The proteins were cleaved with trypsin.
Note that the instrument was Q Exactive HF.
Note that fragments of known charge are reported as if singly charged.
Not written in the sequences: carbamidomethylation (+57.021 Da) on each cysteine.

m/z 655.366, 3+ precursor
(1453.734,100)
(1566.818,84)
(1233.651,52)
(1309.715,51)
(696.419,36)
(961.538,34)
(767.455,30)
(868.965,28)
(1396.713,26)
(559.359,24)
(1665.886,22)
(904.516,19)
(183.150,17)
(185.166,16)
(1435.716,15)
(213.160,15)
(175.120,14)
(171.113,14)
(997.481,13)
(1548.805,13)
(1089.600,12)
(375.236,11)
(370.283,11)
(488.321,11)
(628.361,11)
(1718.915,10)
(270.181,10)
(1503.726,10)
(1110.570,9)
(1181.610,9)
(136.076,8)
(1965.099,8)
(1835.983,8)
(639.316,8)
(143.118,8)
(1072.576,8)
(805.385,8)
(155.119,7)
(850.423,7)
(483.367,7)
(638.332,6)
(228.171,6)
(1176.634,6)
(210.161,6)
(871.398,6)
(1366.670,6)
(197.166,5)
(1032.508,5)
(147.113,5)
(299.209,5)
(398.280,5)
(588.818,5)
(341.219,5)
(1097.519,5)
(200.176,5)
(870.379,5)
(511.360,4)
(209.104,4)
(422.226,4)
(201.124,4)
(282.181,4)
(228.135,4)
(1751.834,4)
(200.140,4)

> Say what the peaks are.
- 175.12: y1
- 375.24: y3
- 488.32: y4
- 559.36: y5
- 696.42: y6
- 767.46: y7
- 904.52: y8
- 961.54: y9
- 1089.60: y10
- 1176.63: y11
- 588.82: y11 2+
- 1233.65: y12
- 1396.71: y13
- 1453.73: y14
- 1566.82: y15
- 1665.89: y16
- 868.97: y17 2+
- 1835.98: y18
- 228.17: b2
- 299.21: b3
- 398.28: b4
- 511.36: b5
- 1072.58: y10-NH3
- 1435.72: y14-H2O
- 1548.81: y15-H2O
- 1718.92: y17-H2O
- 210.16: b2-H2O
- 282.18: b3-NH3
- 200.18: a2
- 370.28: a4
- 483.37: a5
- 143.12: int(VA-CO)
- 171.11: int(VA)
- 185.17: int(VL-CO)
- 201.12: int(LS)
- 209.10: int(HA)
- 213.16: int(VL)
- 270.18: int(VAV)
- 341.22: int(AVLG)
- 136.08: Y immonium

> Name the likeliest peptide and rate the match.
KVAVLGYGSQGHAHALSLR
ID confidence: very high